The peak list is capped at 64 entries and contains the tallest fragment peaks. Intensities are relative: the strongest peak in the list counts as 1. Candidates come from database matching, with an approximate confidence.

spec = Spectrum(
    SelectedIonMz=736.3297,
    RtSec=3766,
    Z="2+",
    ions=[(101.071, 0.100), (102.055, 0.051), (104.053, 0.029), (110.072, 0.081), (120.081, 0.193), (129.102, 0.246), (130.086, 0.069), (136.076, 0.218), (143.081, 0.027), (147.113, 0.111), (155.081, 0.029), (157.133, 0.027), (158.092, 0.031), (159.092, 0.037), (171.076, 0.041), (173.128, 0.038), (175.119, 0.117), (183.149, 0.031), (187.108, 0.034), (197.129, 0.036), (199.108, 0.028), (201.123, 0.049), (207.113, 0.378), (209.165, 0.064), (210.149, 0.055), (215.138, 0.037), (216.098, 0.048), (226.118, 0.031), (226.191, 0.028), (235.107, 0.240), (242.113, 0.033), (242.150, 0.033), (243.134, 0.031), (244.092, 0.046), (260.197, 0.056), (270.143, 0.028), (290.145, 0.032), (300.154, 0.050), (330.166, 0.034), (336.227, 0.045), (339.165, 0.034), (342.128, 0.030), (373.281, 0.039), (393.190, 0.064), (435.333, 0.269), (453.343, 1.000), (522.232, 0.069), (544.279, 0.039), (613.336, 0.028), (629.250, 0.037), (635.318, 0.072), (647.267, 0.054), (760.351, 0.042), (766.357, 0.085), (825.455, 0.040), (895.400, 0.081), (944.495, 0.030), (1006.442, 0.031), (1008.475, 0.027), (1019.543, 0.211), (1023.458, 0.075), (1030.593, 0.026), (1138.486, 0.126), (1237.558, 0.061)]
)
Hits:
1) SFVDQEMIESMR [firm]
PTMs: none; Calculated monoisotopic mass: 1470.6483 Da; Mass error: -2.3 ppm; Backbone bonds with an ion: 9 of 11; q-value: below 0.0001; From protein: Small ribosomal subunit protein uS9m (mRpS9, Q8SXF0); Position in protein: 353-364; Protein's organism: Drosophila melanogaster; Neutral mass: 1470.645 Da; Stretches of unproven order: S1-F2, S10-M11
Interpreted peaks: 101.071 = imm(Q) | 102.055 = imm(E) | 104.053 = imm(M) | 120.081 = imm(F) | 158.092 = y(1)-17 | 175.119 = y(1) | 207.113 = a(2) | 235.107 = b(2) | 330.166 = internal IES | 393.190 = y(3) | 522.232 = y(4) | 635.318 = y(5) | 766.357 = y(6) | 895.400 = y(7) | 1023.458 = y(8) | 1138.486 = y(9) | 1237.558 = y(10)

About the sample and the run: The sample was obtained from Drosophila melanogaster. Protease for the digest: trypsin. The instrument in this experiment was Q Exactive; ions were fragmented by HCD.